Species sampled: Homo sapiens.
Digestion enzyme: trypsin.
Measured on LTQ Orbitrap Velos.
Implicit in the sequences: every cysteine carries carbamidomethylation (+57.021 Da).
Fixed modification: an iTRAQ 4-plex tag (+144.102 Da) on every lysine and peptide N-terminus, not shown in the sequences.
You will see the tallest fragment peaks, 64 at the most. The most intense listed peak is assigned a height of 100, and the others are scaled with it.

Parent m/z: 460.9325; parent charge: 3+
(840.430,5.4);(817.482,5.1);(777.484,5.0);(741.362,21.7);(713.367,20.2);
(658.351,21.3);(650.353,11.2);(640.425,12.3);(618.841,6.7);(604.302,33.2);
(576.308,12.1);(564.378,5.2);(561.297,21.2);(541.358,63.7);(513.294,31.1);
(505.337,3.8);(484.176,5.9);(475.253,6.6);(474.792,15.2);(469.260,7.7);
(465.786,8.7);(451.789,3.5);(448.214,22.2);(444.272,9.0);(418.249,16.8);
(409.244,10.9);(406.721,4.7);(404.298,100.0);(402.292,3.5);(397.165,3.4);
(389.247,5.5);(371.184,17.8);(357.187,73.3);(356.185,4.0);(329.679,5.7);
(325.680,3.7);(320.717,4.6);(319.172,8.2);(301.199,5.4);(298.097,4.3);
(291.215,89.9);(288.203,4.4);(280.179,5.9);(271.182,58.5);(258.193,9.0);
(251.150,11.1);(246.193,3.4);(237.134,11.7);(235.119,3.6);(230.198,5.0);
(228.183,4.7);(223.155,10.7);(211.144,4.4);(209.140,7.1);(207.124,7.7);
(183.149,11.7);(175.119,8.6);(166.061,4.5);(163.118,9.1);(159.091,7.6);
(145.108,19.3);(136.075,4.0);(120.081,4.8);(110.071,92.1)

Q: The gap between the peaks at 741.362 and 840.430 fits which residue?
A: Gap of 99.068 observed, consistent with residue mass 99.068 for valine (V).

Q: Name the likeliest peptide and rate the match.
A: LWCHVHLK
Chance of being right: 99%

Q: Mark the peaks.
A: 404.298 -> y2 | 110.071 -> imm H | 291.215 -> y1 | 541.358 -> y3 | 271.182 -> y3++ | 604.302 -> b3 | 741.362 -> b4 | 713.367 -> a4 | 145.108 -> intact tag | 371.184 -> b4++ | 640.425 -> y4 | 576.308 -> a3 | 237.134 -> int. HV | 251.150 -> int. HL | 223.155 -> int. HL-CO | 258.193 -> b1 | 444.272 -> b2 | 469.260 -> y6++ | 159.091 -> imm W | 209.140 -> int. HV-CO | 484.176 -> int. WCH | 389.247 -> y5++ | 840.430 -> b5 | 777.484 -> y5 | 230.198 -> a1 | 320.717 -> y4++ | 298.097 -> int. CH | 397.165 -> int. CHV

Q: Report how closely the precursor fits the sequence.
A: The calculated value is m/z 460.9319, and the resulting error is +1.2 ppm.

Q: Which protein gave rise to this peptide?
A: Tyrosine-protein kinase BAZ1B (BAZ1B, Q9UIG0), residues 336 to 343.

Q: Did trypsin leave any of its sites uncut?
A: Zero.